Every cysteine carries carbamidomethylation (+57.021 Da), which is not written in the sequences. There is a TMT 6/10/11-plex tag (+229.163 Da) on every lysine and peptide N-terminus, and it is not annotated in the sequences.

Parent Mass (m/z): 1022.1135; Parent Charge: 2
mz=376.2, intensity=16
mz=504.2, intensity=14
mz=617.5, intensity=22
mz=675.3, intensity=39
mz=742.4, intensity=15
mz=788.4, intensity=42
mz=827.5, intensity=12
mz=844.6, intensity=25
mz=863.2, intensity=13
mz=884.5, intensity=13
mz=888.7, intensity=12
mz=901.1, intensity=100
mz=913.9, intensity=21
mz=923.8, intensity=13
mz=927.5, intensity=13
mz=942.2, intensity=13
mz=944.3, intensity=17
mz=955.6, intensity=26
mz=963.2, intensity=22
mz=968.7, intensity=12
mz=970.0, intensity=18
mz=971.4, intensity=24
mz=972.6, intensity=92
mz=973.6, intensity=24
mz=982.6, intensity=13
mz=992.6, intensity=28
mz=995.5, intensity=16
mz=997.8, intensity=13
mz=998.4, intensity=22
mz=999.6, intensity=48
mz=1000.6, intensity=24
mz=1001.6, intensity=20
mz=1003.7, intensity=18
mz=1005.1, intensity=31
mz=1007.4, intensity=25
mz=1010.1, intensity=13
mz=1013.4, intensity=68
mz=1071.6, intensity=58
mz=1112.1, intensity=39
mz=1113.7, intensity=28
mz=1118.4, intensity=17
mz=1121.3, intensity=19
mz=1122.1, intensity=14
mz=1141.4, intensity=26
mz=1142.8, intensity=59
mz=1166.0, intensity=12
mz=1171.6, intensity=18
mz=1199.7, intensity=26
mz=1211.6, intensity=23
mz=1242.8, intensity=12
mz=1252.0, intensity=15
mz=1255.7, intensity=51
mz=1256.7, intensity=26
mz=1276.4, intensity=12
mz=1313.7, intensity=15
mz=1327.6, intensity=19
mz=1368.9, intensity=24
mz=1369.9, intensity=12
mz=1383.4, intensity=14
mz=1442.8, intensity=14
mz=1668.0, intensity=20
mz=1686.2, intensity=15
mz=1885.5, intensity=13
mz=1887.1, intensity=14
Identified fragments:
y6 or b7: 972.6
precursor-18^2+: 1013.4
y8: 1142.8
y7: 1071.6
y9: 1255.7
b5: 788.4
b4: 675.3
b9: 1199.7
y9 13C: 1256.7
y6-17 or b7-17: 955.6
y5: 844.6
y10: 1368.9
y3: 617.5
b13: 1668.0
y1: 376.2
b10: 1313.7
y2: 504.2
b6-17: 884.5
y10 13C: 1369.9
y5-17: 827.5
Top hit: QTSEILAVQNLLQK
Estimated confidence: very strong
Modifications: only the fixed ones | Theoretical neutral mass: 2042.2141 Da | Bond coverage: 9 of 13 | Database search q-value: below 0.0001 | Species: Homo sapiens | Precursor neutral mass: 2042.212 Da | Order not fixed by the main ion series: Q1-E4, V8-Q9

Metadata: The origin of the sample is Homo sapiens. Proteins were digested with trypsin. Instrument: Orbitrap Fusion; fragmentation: CID. MS2 resolution: low (0.5 m/z tolerance).